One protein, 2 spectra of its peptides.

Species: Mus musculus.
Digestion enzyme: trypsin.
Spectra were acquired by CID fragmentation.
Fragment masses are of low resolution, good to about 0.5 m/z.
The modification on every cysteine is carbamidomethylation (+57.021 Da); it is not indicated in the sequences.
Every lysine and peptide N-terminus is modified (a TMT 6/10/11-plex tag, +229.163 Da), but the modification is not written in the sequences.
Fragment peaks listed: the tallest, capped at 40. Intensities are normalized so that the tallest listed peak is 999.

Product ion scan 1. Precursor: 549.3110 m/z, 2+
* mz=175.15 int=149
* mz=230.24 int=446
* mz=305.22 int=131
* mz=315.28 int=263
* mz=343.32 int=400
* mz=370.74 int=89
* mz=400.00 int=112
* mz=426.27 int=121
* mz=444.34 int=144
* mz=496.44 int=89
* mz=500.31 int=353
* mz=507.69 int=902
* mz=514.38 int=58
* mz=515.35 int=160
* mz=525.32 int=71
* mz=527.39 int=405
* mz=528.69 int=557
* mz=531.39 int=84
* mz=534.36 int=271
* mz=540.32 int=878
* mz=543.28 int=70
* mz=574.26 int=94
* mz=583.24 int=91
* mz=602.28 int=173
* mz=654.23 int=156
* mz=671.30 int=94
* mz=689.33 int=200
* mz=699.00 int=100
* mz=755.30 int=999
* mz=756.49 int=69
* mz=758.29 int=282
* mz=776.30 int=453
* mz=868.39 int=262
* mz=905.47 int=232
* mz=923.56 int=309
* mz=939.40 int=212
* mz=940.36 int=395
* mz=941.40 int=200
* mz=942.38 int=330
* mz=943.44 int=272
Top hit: ITASSSFR
Reliability: confident, 99%
Peak assignments: 175.15 (y1+); 305.22 (y2-NH3+); 315.28 (a1+); 343.32 (b1+); 426.27 (b2-H2O+); 444.34 (b2+); 496.44 (y4+); 515.35 (b3+); 540.32 (precursor-H2O++); 583.24 (y5+); 602.28 (b4+); 654.23 (y6+); 671.30 (b5-H2O+); 689.33 (b5+); 755.30 (y7+); 756.49 (y7+ 13C); 758.29 (b6-H2O+); 776.30 (b6+); 905.47 (b7-H2O+); 923.56 (b7+)

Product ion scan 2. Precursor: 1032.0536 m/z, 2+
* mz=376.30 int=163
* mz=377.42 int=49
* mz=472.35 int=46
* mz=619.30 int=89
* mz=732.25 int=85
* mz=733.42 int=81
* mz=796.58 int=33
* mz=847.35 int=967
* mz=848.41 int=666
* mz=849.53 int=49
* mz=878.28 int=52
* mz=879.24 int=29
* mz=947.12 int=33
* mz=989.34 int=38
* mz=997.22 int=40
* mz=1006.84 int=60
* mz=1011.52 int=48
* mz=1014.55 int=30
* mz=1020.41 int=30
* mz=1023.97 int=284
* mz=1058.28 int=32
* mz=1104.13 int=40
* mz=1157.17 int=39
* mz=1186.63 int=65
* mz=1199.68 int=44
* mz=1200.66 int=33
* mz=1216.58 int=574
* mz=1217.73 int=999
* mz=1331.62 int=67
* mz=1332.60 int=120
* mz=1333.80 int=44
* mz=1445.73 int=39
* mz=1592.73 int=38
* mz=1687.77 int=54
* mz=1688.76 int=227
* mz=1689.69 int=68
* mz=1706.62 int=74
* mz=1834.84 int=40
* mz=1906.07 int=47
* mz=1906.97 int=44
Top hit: QNFIDPLQNLCDK
Reliability: confident, 99%
Peak assignments: 376.30 (y1+); 377.42 (y1+ 13C); 472.35 (b2+); 619.30 (b3+); 732.25 (b4+); 796.58 (y11++); 847.35 (b5+); 848.41 (b5+ 13C); 878.28 (y5+); 879.24 (y5+ 13C); 989.34 (y6-NH3+); 1023.97 (precursor-NH3++); 1199.68 (y8-NH3+); 1200.66 (y8-NH3+ 13C); 1216.58 (y8+); 1331.62 (y9+); 1688.76 (y12-NH3+); 1689.69 (y12-NH3+ 13C)

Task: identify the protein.
Endophilin-A2 (Sh3gl1, Q62419).

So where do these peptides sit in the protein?
QNFIDPLQNLCDK (137-149), ITASSSFR (283-290).

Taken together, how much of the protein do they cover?
6% (21 of 368 residues).